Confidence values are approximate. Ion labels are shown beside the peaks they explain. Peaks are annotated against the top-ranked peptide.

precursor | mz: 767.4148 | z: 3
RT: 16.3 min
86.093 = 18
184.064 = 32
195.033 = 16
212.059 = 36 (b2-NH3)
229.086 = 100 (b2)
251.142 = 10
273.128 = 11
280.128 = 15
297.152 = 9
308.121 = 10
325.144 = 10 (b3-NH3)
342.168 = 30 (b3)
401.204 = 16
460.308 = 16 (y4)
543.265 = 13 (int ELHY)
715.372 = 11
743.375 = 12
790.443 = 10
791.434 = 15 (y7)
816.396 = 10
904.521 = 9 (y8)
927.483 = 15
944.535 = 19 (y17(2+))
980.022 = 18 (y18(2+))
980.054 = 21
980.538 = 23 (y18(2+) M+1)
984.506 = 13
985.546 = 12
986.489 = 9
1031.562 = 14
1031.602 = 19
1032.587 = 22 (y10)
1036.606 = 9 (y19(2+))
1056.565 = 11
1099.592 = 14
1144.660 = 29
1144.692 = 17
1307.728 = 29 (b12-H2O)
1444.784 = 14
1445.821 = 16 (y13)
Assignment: NNIASLELHYLGAIEN[Deamidated]SSLLK, 50%; or anything else, 50%
Measured neutral mass: 2299.223 Da

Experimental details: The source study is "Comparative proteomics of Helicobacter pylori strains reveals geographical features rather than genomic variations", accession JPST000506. Experimental condition: organism: Helicobacter pylori. Peptides were generated by digestion with trypsin.